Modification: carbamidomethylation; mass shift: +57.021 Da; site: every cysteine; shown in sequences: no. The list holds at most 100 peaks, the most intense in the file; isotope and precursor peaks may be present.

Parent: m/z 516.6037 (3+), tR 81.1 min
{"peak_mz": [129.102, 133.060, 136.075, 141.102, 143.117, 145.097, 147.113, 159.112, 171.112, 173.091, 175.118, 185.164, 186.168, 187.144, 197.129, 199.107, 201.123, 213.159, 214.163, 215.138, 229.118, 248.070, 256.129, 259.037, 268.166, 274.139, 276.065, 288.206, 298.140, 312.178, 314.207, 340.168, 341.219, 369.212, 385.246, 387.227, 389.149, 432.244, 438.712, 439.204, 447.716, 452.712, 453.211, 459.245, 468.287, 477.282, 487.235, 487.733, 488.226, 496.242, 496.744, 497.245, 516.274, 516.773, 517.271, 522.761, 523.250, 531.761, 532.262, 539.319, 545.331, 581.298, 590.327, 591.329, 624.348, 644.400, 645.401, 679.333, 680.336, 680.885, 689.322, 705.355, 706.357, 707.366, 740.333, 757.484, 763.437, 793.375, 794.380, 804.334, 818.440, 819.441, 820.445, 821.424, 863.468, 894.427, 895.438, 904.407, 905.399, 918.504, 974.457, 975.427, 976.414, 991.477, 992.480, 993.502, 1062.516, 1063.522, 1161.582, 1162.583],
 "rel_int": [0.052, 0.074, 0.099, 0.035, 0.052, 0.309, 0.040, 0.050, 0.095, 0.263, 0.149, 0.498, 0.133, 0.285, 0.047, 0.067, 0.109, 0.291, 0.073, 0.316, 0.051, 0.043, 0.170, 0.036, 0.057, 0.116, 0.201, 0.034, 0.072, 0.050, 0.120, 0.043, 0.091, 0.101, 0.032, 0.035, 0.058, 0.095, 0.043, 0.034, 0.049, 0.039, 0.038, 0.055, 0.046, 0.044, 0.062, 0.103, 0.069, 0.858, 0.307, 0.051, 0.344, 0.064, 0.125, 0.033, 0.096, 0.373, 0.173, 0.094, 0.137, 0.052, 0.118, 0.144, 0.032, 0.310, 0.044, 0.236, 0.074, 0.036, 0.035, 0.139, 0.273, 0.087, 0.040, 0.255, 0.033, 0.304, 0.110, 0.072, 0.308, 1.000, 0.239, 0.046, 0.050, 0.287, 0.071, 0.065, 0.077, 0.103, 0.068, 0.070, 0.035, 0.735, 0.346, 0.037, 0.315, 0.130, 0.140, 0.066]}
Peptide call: TATLVAPTNYGFHR - near certain, 99%
PTMs: none; Elemental formula: C70H106N20O20; Monoisotopic mass: 1546.7892 Da; Cleavages seen: 11 of 13; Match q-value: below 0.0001; From protein: Peptide transporter family 1 (pept-1, Q21219); Protein's organism: Caenorhabditis elegans; Residues whose order the peaks leave open: T1-A2, Y10-G11
Peak assignments: y1 at 175.118, y2 at 312.178, y3 at 459.245, y5 at 679.333, y5^2 at 340.168, y6 at 793.375, y7 at 894.427, y7^2 at 447.716, y8 at 991.477, y8^2 at 496.242, y9 at 1062.516, y9^2 at 531.761, y10 at 1161.582, y10^2 at 581.298, b2 at 173.091, b3 at 274.139, b4 at 387.227, y7-H2O^2 at 438.712, y7-NH3^2 at 439.204, y8-NH3 at 974.457, y8-H2O^2 at 487.235, y8-NH3^2 at 487.733, y9-H2O^2 at 522.761, y9-NH3^2 at 523.250, b3-H2O at 256.129, b4-H2O at 369.212, b5-H2O at 468.287, b6-H2O at 539.319, a2 at 145.097, int. VA-CO at 143.117, int. VA at 171.112, int. LV-CO at 185.164, int. TL-CO at 187.144, int. TL-H2O at 197.129, int. PT at 199.107, int. LV at 213.159, int. TL at 215.138, int. VAP at 268.166, int. TLV at 314.207, int. ATLV at 385.246, imm. Y at 136.075, int. LV-CO M+1 at 186.168, int. LV M+1 at 214.163, y8^2 M+1 at 496.744, y8^2 M+2 at 497.245, y9^2 M+1 at 532.262, y5 M+1 at 680.336, y6 M+1 at 794.380, y7 M+1 at 895.438, y8 M+1 at 992.480, y9 M+1 at 1063.522, y10 M+1 at 1162.583

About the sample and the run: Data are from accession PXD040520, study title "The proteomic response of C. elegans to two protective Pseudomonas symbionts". The sample was sourced from Caenorhabditis elegans. About 1,500 worms per replicate were lysed with SDS/guanidinium buffer, sonicated with glass beads, reduced, alkylated and digested by SP3. Label-free DDA HCD nanoLC-MS/MS used a 2 h gradient on a 50 cm C18 column with an Orbitrap Fusion Lumos. The sample: material: whole body; genotype: wild type; treatment: Escherichia coli OP50 (control); time: 12 h post L4 (young adult); medium: peptone-free medium plates. Proteolysis: trypsin. Tandem mass spectra were obtained on Orbitrap Fusion Lumos by means of HCD fragmentation.